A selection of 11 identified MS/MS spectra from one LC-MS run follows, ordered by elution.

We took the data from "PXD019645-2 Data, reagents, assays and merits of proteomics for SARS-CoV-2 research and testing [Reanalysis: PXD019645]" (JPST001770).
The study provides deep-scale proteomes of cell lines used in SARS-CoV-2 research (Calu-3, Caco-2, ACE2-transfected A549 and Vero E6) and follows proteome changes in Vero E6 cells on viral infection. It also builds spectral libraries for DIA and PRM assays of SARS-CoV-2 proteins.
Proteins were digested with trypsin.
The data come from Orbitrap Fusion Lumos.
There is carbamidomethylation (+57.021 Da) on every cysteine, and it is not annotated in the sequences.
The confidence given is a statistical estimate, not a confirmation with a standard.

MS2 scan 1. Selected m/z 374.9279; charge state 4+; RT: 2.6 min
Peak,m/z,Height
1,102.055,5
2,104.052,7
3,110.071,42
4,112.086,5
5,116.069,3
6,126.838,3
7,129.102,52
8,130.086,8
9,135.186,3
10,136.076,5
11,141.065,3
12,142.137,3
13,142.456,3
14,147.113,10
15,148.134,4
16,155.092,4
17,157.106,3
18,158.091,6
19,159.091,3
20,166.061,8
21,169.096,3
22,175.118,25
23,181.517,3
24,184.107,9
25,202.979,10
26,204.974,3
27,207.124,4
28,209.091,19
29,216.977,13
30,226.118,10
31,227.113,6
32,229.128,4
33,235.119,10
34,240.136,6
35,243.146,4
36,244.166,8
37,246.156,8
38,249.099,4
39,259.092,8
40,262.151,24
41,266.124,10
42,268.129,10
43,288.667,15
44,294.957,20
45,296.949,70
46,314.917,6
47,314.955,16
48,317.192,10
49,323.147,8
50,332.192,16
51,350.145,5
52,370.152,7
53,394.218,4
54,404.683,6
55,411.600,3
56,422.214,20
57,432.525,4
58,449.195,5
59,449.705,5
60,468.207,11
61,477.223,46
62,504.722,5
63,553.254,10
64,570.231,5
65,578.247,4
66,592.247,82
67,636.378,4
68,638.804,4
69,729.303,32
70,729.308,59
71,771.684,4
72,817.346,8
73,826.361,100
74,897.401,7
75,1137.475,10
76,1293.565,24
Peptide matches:
#1 VNKEEAPHDCAAR (0.99)
Modified residues: only the fixed ones; Bond coverage: 9 of 12
Assignments:
102.055: Imm-E
110.071: Imm-H
112.086: Imm-R-NH3
157.106: y1-H2O+
158.091: y1-NH3+
169.096: internal-AP
175.118: y1+
207.124: internal-PH-CO
229.128: y2-NH3+
235.119: internal-PH
243.146: internal-NK
246.156: y2+
259.092: internal-EE
317.192: y3+
350.145: internal-PHD
404.683: y7-H2O++
477.223: y4+
504.722: y9-H2O++
578.247: y10++
592.247: y5+
729.308: y6+
826.361: y7+
897.401: y8+
1137.475: y10-H2O+

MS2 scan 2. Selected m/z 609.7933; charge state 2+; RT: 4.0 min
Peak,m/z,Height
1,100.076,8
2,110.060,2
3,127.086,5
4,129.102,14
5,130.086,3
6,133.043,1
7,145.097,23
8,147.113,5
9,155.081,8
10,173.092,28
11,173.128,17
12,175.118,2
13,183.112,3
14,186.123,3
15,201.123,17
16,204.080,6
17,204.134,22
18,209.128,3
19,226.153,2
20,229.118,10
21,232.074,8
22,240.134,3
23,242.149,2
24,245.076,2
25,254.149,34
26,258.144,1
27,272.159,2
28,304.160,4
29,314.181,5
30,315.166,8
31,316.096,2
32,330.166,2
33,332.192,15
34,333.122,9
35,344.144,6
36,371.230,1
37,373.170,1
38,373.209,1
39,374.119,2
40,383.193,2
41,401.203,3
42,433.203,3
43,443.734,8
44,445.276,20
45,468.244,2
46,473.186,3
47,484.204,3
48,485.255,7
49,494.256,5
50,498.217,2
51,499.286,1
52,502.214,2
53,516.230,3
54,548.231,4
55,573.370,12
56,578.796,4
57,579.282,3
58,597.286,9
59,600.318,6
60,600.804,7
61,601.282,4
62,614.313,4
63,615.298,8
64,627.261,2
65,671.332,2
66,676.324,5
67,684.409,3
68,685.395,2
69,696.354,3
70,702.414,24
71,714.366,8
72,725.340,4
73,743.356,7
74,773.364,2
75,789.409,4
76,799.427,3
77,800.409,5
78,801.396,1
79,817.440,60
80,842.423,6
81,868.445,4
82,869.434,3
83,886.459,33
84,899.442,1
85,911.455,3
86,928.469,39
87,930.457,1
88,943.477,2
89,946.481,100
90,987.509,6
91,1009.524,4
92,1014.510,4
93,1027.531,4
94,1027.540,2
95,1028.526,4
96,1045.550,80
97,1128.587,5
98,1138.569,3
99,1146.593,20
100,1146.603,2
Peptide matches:
#1 CATPLKDEER (0.90)
Modified residues: only the fixed ones; Bond coverage: 8 of 9
Assignments:
133.043: a1+
175.118: y1+
204.080: a2+
232.074: b2+
304.160: y2+
333.122: b3+
433.203: y3+
443.734: y7++
485.255: y8-H2O++
494.256: y8++
548.231: y4+
601.282: p-NH3++
676.324: y5+
789.409: y6+
868.445: y7-H2O+
869.434: y7-NH3+
886.459: y7+
987.509: y8+
Probable second peptide in the scan: ATVEDEKLQGK, charge 2, m/z 609.32; its peaks: y1+ 147.113, b2+ 173.092, y2+ 204.134, b3+ 272.159, y3+ 332.192, b4+ 401.203, y4+ 445.276, b5+ 516.230, y5+ 573.370, y6+ 702.414, b7+ 773.364, y7+ 817.440, y8+ 946.481, b9+ 1014.510, y9+ 1045.550, y10+ 1146.593

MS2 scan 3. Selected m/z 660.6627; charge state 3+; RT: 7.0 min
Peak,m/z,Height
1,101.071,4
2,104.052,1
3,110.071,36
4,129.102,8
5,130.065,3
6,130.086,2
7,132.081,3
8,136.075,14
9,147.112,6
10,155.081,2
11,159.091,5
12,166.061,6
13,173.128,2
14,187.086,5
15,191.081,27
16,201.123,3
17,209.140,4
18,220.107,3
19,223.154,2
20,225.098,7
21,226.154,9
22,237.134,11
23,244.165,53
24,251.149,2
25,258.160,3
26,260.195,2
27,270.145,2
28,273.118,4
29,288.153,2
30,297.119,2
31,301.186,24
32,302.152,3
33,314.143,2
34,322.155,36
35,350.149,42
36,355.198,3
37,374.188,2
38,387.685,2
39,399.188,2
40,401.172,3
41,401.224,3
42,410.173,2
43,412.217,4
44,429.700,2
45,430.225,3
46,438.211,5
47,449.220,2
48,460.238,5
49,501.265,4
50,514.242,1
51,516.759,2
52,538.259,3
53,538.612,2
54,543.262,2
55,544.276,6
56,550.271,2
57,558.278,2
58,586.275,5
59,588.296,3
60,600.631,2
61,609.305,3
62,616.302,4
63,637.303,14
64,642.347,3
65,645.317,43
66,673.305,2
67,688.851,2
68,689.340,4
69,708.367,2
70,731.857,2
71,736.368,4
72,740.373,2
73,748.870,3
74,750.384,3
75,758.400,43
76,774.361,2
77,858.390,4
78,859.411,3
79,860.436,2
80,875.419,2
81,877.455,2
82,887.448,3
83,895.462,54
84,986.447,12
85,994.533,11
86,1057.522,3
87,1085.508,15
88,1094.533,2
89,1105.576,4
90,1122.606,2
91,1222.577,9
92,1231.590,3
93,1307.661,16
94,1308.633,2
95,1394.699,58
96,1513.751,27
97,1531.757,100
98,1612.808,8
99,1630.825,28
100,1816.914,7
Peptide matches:
#1 YWVHSGQQVHLGSAEGPK (0.99)
Modified residues: none; Bond coverage: 16 of 17
Assignments:
101.071: Imm-Q
110.071: Imm-H
129.102: y1-H2O+
130.086: y1-NH3+
136.075: Imm-Y
147.112: y1+
155.081: internal-GP
159.091: Imm-W
209.140: internal-VH-CO
223.154: internal-HL-CO
225.098: internal-HS
226.154: y2-H2O+
237.134: internal-VH
244.165: y2+
251.149: internal-HL
273.118: internal-SGQ
301.186: y3+
314.143: internal-GQQ
322.155: a2+
350.149: b2+
412.217: y4-H2O+
429.700: b7++
430.225: y4+
449.220: b3+
501.265: y5+
543.262: b9++
544.276: y16+++
558.278: a4+
586.275: b4+
588.296: y6+
645.317: y7+
673.305: b5+
688.851: y14-H2O++
689.340: y14-NH3++
731.857: b13-NH3++
758.400: y8+
858.390: b7+
877.455: y9-H2O+
895.462: y9+
986.447: b8+
994.533: y10+
1057.522: a9+
1085.508: b9+
1105.576: y11-NH3+
1122.606: y11+
1222.577: b10+
1307.661: y13+
1394.699: y14+
1513.751: y15-H2O+
1531.757: y15+
1612.808: y16-H2O+
1630.825: y16+
1816.914: y17+

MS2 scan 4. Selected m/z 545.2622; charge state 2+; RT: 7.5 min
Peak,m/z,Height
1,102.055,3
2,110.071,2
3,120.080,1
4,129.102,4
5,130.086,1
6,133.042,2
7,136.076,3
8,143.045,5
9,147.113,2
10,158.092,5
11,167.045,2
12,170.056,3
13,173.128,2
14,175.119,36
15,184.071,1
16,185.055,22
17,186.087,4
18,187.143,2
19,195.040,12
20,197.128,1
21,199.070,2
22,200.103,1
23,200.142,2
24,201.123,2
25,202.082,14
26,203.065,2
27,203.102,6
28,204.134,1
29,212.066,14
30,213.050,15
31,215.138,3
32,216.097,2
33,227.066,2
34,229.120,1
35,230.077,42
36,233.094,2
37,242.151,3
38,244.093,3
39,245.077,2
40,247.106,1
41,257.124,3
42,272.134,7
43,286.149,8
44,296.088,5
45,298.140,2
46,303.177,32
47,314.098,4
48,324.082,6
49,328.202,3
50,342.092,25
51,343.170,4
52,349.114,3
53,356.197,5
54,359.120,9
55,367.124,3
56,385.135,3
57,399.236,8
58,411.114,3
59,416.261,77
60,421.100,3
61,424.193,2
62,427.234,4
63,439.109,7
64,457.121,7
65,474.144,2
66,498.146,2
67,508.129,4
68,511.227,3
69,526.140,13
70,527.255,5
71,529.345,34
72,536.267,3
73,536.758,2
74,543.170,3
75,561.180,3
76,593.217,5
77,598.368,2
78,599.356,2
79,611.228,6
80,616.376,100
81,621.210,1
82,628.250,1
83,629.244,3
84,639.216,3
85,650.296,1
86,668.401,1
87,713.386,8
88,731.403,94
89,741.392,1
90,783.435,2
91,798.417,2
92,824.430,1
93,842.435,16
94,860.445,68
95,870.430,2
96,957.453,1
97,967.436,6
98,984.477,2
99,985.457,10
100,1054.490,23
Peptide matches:
#1 DNEDSILQR (0.99)
Modified residues: none; Bond coverage: 7 of 8
Assignments:
102.055: Imm-E
158.092: y1-NH3+
173.128: internal-SI-CO
175.119: y1+
185.055: internal-DS-H2O
201.123: internal-SI
202.082: a2+
203.065: internal-DS
212.066: b2-H2O+
213.050: b2-NH3+
216.097: internal-NE-CO
227.066: internal-ED-H2O
230.077: b2+
242.151: internal-LQ
244.093: internal-NE
245.077: internal-ED
286.149: y2-NH3+
303.177: y2+
342.092: b3-NH3+
359.120: b3+
399.236: y3-NH3+
416.261: y3+
457.121: b4-NH3+
474.144: b4+
529.345: y4+
543.170: b5-H2O+
561.180: b5+
598.368: y5-H2O+
599.356: y5-NH3+
616.376: y5+
713.386: y6-H2O+
731.403: y6+
842.435: y7-H2O+
860.445: y7+
957.453: y8-NH3+

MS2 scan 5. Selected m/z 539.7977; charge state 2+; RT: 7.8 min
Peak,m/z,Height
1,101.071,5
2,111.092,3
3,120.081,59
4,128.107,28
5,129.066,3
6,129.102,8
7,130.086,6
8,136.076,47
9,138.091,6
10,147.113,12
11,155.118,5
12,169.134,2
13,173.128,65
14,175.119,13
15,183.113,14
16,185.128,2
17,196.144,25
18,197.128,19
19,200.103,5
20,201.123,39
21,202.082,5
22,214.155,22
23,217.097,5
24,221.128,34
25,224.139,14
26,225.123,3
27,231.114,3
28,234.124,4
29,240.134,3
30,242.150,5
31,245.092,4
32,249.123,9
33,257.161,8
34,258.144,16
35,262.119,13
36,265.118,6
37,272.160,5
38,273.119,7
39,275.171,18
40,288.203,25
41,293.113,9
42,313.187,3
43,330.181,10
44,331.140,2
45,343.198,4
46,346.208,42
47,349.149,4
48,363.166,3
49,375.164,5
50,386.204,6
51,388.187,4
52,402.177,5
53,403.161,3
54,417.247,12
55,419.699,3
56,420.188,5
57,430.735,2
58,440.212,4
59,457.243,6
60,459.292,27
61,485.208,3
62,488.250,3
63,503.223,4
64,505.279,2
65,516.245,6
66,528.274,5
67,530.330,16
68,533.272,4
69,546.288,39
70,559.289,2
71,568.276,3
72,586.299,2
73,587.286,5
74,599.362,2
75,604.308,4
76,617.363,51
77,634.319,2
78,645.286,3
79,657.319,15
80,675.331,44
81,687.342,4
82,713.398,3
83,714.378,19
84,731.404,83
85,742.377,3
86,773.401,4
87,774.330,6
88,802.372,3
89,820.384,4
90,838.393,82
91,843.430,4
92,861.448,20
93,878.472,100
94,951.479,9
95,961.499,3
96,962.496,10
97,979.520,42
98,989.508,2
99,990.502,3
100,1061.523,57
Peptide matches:
#1 VTFNSALAQK (0.99)
Modified residues: none; Bond coverage: 9 of 9
Assignments:
101.071: Imm-Q
120.081: Imm-F
129.102: y1-H2O+
130.086: y1-NH3+
147.113: y1+
173.128: a2+
183.113: b2-H2O+
185.128: internal-AL
200.103: internal-AQ
201.123: b2+
202.082: internal-NS
221.128: internal-TF-CO
231.114: internal-TF-H2O
234.124: internal-FN-CO
249.123: internal-TF
257.161: y2-H2O+
258.144: y2-NH3+
262.119: internal-FN
272.160: internal-SAL
273.119: internal-NSA
275.171: y2+
313.187: internal-LAQ
330.181: b3-H2O+
331.140: internal-FNS-H2O
343.198: internal-SALA
346.208: y3+
349.149: internal-FNS
363.166: internal-TFN
386.204: internal-NSAL
420.188: internal-FNSA
430.735: y8-H2O++
459.292: y4+
530.330: y5+
617.363: y6+
713.398: y7-H2O+
714.378: y7-NH3+
731.404: y7+
861.448: y8-NH3+
878.472: y8+
962.496: y9-NH3+
979.520: y9+

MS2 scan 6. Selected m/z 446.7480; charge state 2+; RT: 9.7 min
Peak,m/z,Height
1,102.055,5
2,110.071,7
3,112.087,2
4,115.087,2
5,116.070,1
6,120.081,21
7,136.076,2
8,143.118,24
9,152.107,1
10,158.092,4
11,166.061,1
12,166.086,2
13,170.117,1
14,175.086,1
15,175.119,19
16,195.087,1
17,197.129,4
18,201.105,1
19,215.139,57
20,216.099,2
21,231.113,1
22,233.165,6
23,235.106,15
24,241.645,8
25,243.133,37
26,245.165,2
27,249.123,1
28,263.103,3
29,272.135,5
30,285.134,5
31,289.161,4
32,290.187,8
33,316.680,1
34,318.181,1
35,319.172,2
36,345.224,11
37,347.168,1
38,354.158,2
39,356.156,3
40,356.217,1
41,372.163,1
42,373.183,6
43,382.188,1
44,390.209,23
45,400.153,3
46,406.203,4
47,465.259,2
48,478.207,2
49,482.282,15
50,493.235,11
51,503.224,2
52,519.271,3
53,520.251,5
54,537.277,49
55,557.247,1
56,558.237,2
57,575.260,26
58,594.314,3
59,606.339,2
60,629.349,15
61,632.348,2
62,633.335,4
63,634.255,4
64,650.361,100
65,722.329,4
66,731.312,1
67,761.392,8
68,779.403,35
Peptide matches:
#1 LELFTNR (0.99)
Modified residues: none; Bond coverage: 6 of 6
Assignments:
102.055: Imm-E
112.087: Imm-R-NH3
120.081: Imm-F
158.092: y1-NH3+
175.119: y1+
215.139: a2+
216.099: internal-TN
231.113: internal-FT-H2O
243.133: b2+
249.123: internal-FT
272.135: y2-NH3+
289.161: y2+
316.680: y5-H2O++
356.217: b3+
373.183: y3-NH3+
390.209: y3+
519.271: y4-H2O+
520.251: y4-NH3+
537.277: y4+
632.348: y5-H2O+
633.335: y5-NH3+
650.361: y5+
761.392: y6-H2O+
779.403: y6+

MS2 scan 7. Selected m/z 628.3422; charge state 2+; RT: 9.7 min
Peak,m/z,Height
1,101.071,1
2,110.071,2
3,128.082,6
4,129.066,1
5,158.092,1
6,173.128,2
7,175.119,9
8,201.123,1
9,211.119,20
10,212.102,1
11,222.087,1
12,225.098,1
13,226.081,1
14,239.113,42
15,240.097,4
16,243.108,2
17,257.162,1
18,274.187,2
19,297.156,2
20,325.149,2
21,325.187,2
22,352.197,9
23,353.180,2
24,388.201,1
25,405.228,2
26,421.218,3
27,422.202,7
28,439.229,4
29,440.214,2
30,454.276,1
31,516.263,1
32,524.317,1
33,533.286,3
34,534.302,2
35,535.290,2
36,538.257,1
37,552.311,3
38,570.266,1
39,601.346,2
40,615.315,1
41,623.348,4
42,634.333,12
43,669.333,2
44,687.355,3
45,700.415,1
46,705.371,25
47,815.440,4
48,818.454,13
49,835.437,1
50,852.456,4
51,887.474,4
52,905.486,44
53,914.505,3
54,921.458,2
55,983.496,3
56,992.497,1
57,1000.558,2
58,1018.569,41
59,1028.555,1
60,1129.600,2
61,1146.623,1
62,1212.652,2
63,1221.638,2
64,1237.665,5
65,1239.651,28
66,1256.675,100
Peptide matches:
#1 QNVVDVFHAVK (0.90)
Modified residues: none; Bond coverage: 6 of 10
Assignments:
101.071: a1+
110.071: Imm-H
225.098: b2-H2O+
226.081: b2-NH3+
243.108: b2+
325.149: b3-NH3+
454.276: y4+
538.257: b5-H2O+
601.346: y5+
700.415: y6+
815.440: y7+
914.505: y8+
921.458: b8-H2O+
992.497: b9-H2O+

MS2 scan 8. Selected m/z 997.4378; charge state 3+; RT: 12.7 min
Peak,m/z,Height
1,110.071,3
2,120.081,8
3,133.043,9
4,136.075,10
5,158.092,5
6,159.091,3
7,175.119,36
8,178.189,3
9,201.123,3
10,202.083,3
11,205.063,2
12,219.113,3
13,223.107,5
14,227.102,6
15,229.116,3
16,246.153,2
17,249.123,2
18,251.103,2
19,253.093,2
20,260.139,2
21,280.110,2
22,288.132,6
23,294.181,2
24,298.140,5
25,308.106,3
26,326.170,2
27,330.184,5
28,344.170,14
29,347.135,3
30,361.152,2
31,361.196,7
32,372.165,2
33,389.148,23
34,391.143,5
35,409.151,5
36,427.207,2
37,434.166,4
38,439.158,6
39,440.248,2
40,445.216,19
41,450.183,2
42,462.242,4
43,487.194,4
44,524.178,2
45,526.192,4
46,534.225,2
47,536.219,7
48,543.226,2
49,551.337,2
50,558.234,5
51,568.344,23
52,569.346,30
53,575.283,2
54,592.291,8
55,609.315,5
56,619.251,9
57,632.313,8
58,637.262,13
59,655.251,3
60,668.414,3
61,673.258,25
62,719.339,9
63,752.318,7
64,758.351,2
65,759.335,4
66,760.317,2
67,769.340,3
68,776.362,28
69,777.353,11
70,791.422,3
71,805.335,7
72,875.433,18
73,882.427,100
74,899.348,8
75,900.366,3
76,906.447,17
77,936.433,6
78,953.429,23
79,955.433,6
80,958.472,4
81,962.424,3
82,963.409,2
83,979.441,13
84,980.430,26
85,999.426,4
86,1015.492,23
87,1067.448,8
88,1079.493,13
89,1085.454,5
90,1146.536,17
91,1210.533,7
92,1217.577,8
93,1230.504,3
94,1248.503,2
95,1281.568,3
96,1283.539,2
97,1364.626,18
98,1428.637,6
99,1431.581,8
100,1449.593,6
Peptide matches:
#1 FSHDADPEVSYNSIFAMGM[Oxidation]VGSGTNNAR (0.95)
Modified residues: oxidation on M19; Bond coverage: 19 of 27
Assignments:
110.071: Imm-H
120.081: Imm-F
136.075: Imm-Y
158.092: y1-NH3+
175.119: y1+
202.083: internal-GSG
229.116: y4-NH3++
246.153: y2+
326.170: internal-PEV
344.170: a3+
361.152: internal-GM[Oxidation]VG
372.165: b3+
439.158: internal-HDAD
450.183: b8++
487.194: b4+
534.225: b10-H2O++
543.226: b10++
558.234: b5+
575.283: y5+
632.313: y6+
655.251: b6-H2O+
673.258: b6+
719.339: y7+
758.351: y8-H2O+
759.335: y8-NH3+
776.362: y8+
875.433: y9+
899.348: b8+
953.429: y18++
958.472: y10-CH4SO+
980.430: b9-H2O+
1015.492: y11-CH4SO+
1067.448: b10-H2O+
1079.493: y11+
1085.454: b10+
1146.536: y12-CH4SO+
1210.533: y12+
1217.577: y13-CH4SO+
1230.504: b11-H2O+
1248.503: b11+
1281.568: y13+
1428.637: y14+
1431.581: b13-H2O+
1449.593: b13+

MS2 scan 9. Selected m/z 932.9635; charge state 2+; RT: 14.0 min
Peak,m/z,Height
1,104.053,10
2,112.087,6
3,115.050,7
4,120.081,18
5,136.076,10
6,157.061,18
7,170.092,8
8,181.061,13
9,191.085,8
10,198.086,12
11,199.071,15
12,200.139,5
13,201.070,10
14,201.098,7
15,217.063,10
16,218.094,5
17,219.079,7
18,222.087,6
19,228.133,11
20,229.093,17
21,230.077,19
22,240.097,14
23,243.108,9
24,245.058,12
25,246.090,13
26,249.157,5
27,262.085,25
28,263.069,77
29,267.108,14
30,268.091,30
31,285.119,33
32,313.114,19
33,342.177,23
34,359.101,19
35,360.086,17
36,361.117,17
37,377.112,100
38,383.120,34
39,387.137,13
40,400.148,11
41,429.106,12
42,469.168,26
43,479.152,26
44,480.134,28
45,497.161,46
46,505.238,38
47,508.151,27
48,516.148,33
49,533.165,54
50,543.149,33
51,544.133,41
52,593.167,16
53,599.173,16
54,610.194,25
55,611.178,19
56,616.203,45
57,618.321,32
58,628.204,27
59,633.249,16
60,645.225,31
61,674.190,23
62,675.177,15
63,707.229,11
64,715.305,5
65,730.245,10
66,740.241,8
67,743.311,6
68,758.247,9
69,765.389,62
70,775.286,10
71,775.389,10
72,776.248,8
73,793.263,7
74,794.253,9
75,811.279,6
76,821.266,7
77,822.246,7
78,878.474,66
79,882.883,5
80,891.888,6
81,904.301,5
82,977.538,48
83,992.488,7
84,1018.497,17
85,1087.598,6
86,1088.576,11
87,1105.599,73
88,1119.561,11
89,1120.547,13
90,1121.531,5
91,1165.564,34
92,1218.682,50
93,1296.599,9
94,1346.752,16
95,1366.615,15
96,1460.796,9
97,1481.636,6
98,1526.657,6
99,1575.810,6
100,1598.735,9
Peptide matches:
#1 MSADNQLQVIFITNDR (0.99)
Modified residues: none; Bond coverage: 10 of 15
Assignments:
104.053: Imm-M
112.087: Imm-R-NH3
120.081: Imm-F
191.085: a2+
201.070: b2-H2O+
219.079: b2+
387.137: b4-H2O+
505.238: y4+
618.321: y5+
743.311: b7-NH3+
765.389: y6+
878.474: y7+
977.538: y8+
1087.598: y9-H2O+
1088.576: y9-NH3+
1105.599: y9+
1218.682: y10+
1346.752: y11+
1460.796: y12+

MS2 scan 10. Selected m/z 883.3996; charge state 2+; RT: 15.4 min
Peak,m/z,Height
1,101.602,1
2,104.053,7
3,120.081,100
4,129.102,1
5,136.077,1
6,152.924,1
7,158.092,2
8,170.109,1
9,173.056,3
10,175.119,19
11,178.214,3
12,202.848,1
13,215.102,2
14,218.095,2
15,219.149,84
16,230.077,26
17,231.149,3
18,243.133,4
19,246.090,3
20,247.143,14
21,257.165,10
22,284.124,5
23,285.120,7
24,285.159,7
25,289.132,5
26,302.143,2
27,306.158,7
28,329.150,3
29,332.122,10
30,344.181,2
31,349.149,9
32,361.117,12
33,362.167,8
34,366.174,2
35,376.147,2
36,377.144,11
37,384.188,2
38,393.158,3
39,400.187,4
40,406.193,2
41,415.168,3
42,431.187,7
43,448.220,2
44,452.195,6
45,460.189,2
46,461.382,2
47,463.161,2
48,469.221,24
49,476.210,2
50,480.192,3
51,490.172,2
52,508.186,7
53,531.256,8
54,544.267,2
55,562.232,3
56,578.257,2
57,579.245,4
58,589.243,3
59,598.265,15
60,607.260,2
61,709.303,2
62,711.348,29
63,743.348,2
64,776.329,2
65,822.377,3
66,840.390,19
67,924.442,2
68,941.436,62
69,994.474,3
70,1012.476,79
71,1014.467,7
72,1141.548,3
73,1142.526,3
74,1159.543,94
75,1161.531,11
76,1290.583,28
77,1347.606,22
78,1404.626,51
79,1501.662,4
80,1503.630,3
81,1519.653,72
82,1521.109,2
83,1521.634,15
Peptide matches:
#1 FVDGGMFATELEYMR (0.99)
Modified residues: none; Bond coverage: 13 of 14
Assignments:
104.053: Imm-M
120.081: Imm-F
136.077: Imm-Y
158.092: y1-NH3+
173.056: internal-DG
175.119: y1+
215.102: internal-VD
219.149: a2+
230.077: internal-DGG
243.133: internal-EL
246.090: internal-GGM
247.143: b2+
289.132: y2-NH3+
306.158: y2+
344.181: internal-TEL
361.117: internal-DGGM
362.167: b3+
393.158: internal-GGMF
448.220: a5+
452.195: y3-NH3+
469.221: y3+
476.210: b5+
589.243: b6-H2O+
598.265: y4+
711.348: y5+
822.377: y6-H2O+
840.390: y6+
941.436: y7+
1012.476: y8+
1142.526: y9-NH3+
1159.543: y9+
1290.583: y10+
1347.606: y11+
1404.626: y12+
1519.653: y13+

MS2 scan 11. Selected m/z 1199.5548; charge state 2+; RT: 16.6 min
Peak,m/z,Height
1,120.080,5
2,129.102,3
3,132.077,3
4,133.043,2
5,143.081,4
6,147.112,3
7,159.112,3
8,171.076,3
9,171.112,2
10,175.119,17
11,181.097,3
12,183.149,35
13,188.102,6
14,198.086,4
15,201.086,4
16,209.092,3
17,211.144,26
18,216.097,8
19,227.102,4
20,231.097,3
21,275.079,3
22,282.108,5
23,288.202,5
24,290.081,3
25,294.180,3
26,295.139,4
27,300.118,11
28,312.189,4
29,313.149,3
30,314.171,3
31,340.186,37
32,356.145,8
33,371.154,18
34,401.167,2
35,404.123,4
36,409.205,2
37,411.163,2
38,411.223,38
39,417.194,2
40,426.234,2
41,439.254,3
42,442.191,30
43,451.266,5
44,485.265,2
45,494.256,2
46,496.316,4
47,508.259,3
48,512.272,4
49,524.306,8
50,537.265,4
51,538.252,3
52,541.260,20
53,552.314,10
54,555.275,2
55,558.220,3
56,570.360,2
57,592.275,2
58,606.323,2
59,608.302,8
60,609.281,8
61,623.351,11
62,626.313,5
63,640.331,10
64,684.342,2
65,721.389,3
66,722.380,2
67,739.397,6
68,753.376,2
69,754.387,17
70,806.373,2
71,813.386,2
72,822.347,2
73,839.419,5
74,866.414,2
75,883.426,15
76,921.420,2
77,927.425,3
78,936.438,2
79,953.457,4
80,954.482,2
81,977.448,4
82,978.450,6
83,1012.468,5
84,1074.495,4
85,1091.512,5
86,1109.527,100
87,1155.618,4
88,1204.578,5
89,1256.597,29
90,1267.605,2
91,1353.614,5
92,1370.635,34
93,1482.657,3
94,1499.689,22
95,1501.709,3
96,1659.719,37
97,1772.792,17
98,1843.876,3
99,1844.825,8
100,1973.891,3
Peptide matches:
#1 NTPIEALCENFPEEMATYLR (0.99)
Modified residues: only the fixed ones; Bond coverage: 18 of 19
Assignments:
120.080: Imm-F
133.043: Imm-C(cam)
175.119: y1+
183.149: internal-PI-CO
188.102: a2+
198.086: b2-H2O+
201.086: internal-EA
209.092: internal-PE-H2O
211.144: internal-PI
216.097: b2+
227.102: internal-PE
288.202: y2+
290.081: internal-CE
294.180: internal-TPI-H2O
295.139: b3-H2O+
312.189: internal-TPI
313.149: b3+
314.171: internal-IEA
340.186: internal-PIE
356.145: internal-PEE
404.123: internal-CEN
409.205: b4-NH3+
411.223: internal-PIEA
426.234: b4+
451.266: y3+
524.306: internal-PIEAL
537.265: b5-H2O+
538.252: b5-NH3+
552.314: y4+
555.275: b5+
558.220: internal-PEEMA
606.323: y5-NH3+
608.302: b6-H2O+
609.281: b6-NH3+
623.351: y5+
626.313: b6+
684.342: internal-PIEALC
721.389: b7-H2O+
739.397: b7+
754.387: y6+
866.414: y7-NH3+
883.426: y7+
1012.468: y8+
1091.512: y9-H2O+
1109.527: y9+
1256.597: y10+
1353.614: y11-NH3+
1370.635: y11+
1482.657: y12-NH3+
1499.689: y12+
1659.719: y13+
1772.792: y14+